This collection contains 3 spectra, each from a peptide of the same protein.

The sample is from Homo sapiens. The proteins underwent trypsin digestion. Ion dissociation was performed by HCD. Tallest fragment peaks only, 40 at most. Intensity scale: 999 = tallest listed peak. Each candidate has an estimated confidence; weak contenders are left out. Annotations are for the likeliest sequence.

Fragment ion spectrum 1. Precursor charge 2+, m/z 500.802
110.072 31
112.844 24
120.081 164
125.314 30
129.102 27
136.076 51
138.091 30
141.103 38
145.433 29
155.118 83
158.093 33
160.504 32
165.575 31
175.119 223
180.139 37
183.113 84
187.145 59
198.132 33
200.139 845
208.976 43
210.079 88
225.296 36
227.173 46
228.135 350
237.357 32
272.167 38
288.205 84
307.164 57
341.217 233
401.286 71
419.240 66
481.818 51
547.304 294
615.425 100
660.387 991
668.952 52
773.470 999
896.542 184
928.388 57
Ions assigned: y1 (175.119), y2 (288.205), y3 (419.240), y4 (547.304), y5 (660.387), y6 (773.470), b2 (228.135), b3 (341.217), y1-NH3 (158.093), a2 (200.139), int(LI) (227.173)
Proposed sequence: NLILQMLR, high, 99%

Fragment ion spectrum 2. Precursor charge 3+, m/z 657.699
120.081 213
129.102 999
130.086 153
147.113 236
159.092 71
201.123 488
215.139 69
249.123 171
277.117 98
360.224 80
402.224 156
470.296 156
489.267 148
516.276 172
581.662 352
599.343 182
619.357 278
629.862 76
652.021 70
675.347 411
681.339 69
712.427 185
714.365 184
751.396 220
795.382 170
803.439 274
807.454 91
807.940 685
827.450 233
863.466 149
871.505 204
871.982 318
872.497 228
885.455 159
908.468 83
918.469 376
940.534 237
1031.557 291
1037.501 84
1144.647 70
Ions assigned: y1 (147.113), y3 (360.224), y4 (489.267), y5 (675.347), y6 (803.439), y6++ (402.224), y7 (918.469), y8 (1031.557), y8++ (516.276), y9 (1144.647), y12++ (751.396), y13++ (807.940), y14++ (871.982), y14+++ (581.662), y15+++ (619.357), b4 (470.296), b5 (599.343), b6 (714.365), b7 (827.450), b8 (940.534), b14++ (863.466), y1-H2O (129.102), y1-NH3 (130.086), a2 (201.123), precursor-NH3+++ (652.021), W immonium (159.092)
Proposed sequence: DLKLEN[Deamidated]LLLDKWENVK, high, 99%

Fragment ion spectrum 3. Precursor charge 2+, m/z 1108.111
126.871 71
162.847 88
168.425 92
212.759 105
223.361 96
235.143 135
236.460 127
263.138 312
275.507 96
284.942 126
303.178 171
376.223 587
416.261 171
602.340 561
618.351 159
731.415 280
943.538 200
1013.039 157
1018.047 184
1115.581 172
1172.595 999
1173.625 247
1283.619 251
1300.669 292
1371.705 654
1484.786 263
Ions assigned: y2 (303.178), y3 (416.261), y4 (602.340), y7 (943.538), y9 (1115.581), y10 (1172.595), y11 (1300.669), y12 (1371.705), y13 (1484.786), b2 (263.138), b3 (376.223), a2 (235.143)
Proposed sequence: VYIILELAQGGDVLEWIQR, high, 98%

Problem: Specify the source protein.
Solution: Testis-specific serine/threonine-protein kinase 4 (TSSK4, Q6SA08).

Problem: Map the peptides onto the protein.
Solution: VYIILELAQGGDVLEWIQR (98-116), DLKLENLLLDKWENVK (148-163), NLILQMLR (269-276).

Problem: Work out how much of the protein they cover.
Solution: Coverage 13% (43/328 residues).